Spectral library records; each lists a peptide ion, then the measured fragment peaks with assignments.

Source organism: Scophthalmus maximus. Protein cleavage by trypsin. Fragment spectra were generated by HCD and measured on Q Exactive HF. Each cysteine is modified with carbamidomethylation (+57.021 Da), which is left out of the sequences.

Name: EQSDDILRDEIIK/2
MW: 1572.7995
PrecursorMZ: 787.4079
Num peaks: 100
110.071 12
120.081 4
129.066 10
129.102 35 y1-H2O
130.086 22 y1-NH3
133.043 18
136.076 24
139.050 5
147.077 4
147.113 58 y1
175.119 12
178.065 17
201.123 5
225.979 4
230.150 4
233.128 5
237.124 4
240.098 16 b2-H2O
241.082 6 b2-NH3
242.187 5 y2-H2O
258.109 10 b2
260.197 38 y2
276.065 4
286.141 5
304.042 3
321.070 12
327.128 5 b3-H2O
336.666 3
373.280 7 y3
391.091 4
418.197 4
434.153 4
434.218 7
442.155 3 b4-H2O
468.716 4
500.310 4 y8++
502.323 12 y4
557.183 8 b5-H2O
557.830 9 y9++
571.276 11
601.269 14 b10++
613.695 4
617.353 4 y5
627.345 4
643.814 7
657.811 8 b11++
658.854 7 y11++
670.271 5 b6-H2O
672.321 17
673.334 6
714.372 5 y12-NH3++
720.304 5
722.891 9 y12++
731.313 5
769.401 5
769.888 9
773.436 5
777.895 7
778.402 100 precursor-H2O++
779.389 7
830.855 4
835.386 16
876.411 3
886.544 8 y7
894.450 3
906.324 4
911.859 3
936.430 26
937.450 9
944.430 5
957.450 4 b8
958.465 6
960.399 5
999.625 10 y8
1000.560 6
1001.541 5
1049.520 7
1051.506 3
1054.468 5 b9-H2O
1072.493 16 b9
1114.631 9 y9
1115.606 7
1164.526 4
1165.547 4
1166.485 4
1170.604 4
1183.509 15 b10-H2O
1201.532 35 b10
1229.679 4 y10
1230.653 3
1286.624 6 a11
1296.609 17 b11-H2O
1297.592 9 b11-NH3
1298.655 5
1314.617 54 b11
1316.703 27 y11
1324.572 6
1399.701 7 a12
1409.697 11 b12-H2O
1427.705 38 b12
Estimated confidence: 99%

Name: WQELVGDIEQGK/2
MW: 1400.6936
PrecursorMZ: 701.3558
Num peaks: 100
110.072 12
120.081 21
120.842 5
129.102 17 y1-H2O
130.065 7
132.081 10
133.043 13
136.075 14
147.113 11 y1
159.075 4
159.092 86 imm. W
169.097 5
170.060 52
173.092 5
175.119 9
180.100 5
186.124 5 y2-H2O
187.087 4
187.144 7
197.128 5
200.103 5
204.113 27
204.135 12 y2
215.117 5
215.140 5 internal EL-CO
216.098 5
220.074 6
228.134 5
230.060 11
243.135 6 internal EL
248.069 9
258.053 7
258.108 7 internal QE
268.166 5
275.081 18
287.149 8 a2
298.118 44 b2-NH3
315.143 45 b2
328.157 4
332.193 16 y3
361.198 11
371.191 7 internal QEL
377.127 10
387.098 5
404.122 18
410.131 11
427.160 9 b3-NH3
443.223 6 y4-H2O
444.187 31 b3
461.236 14 y4
500.284 6
503.229 5
503.728 7
523.220 9
540.245 9 b4-NH3
546.321 7
557.271 12 b4
574.324 15 y5
577.267 4
577.755 5
599.309 17 y11-H2O++
629.327 5
651.301 5
656.343 5 b5
683.844 5
684.330 36
684.822 16
689.344 13 y6
690.335 5
692.850 14
708.308 5
729.339 4 y7-NH3
732.403 18
746.368 96 y7
791.392 5
815.386 10
828.397 4 b7
831.465 7
845.437 63 y8
855.392 5
862.360 8
902.501 5
903.477 6
906.412 5
928.477 12
941.456 14
942.456 16
958.520 44 y9
961.430 6
999.564 49
1005.443 9
1006.448 21
1069.544 14 y10-H2O
1087.564 100 y10
1089.547 6
1128.597 11
1141.584 8
1198.599 29 y11-NH3
1215.627 12 y11
1216.614 7
Estimated confidence: 99%

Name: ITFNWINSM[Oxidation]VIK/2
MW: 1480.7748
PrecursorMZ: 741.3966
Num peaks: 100
110.071 22
120.081 100 imm. F
129.102 19 y1-H2O
130.064 11
130.086 12 y1-NH3
136.076 25
147.113 27 y1
159.092 27 imm. W
171.112 16
175.119 16
183.149 9
185.165 7 internal VI-CO
187.144 32 a2
197.129 22 b2-H2O
199.107 12
201.123 11
211.145 7
213.161 10 internal VI
215.139 39 b2
221.129 12 internal TF-CO
225.975 7
227.102 9
229.154 18
230.114 11
249.123 9 internal TF
260.196 12 y2
262.118 18 internal FN
268.129 12
273.133 8 internal NW-CO
286.140 9
301.128 7 internal NW
344.199 18 b3-H2O
363.164 11 internal TFN
381.211 8
384.187 7
431.222 12
448.192 11
476.253 10 b4
487.266 17
501.267 8
516.255 8
554.288 8
593.334 11 y5
599.299 7
600.346 23
617.309 8
621.293 7
634.329 9 y10++
643.371 12
645.312 8
650.674 13
651.014 7
662.332 11 b5
663.340 13
674.309 10
676.332 7
692.335 8
707.377 55 y6
708.372 17
713.431 8
724.369 8
732.878 21 precursor-NH3++
756.470 21
769.290 15
776.406 39
793.381 10
812.424 18
820.461 69 y7
824.380 9
825.382 10
882.383 10
903.413 10
906.592 17
925.498 15
937.456 10
938.465 10
942.543 19 y8-CH4SO
943.520 11
951.589 11
966.492 7
975.514 25
976.004 9
979.474 12
996.462 6
1006.540 44 y8
1049.541 7
1050.521 10
1051.540 13
1052.529 10
1056.582 17 y9-CH4SO
1057.572 10
1120.583 46 y9
1125.623 8
1203.636 12
1204.623 10
1205.584 7
1250.628 7 y10-NH3
1254.662 8
1267.656 24 y10
1339.671 10
Estimated confidence: 99%

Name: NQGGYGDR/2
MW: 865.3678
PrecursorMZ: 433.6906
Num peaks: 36
110.071 16
115.050 6 internal GG
129.102 9
132.077 35
136.076 12 imm. Y
141.383 4
155.117 6
156.077 12
158.092 5 y1-NH3
175.119 33 y1
180.988 4
184.072 6
198.088 6
209.056 9
226.082 15 b2-NH3
243.109 9 b2
248.981 4
290.145 5 y2
304.161 7
347.167 38 y3
367.665 9 y7-H2O++
387.144 7
395.666 5
399.137 11
407.660 6
408.155 16
415.193 6
416.171 21
510.232 20 y4
567.254 19 y5
624.273 100 y6
683.326 6
712.376 11
735.309 8 y7-NH3
762.319 16
887.783 5
Estimated confidence: 99%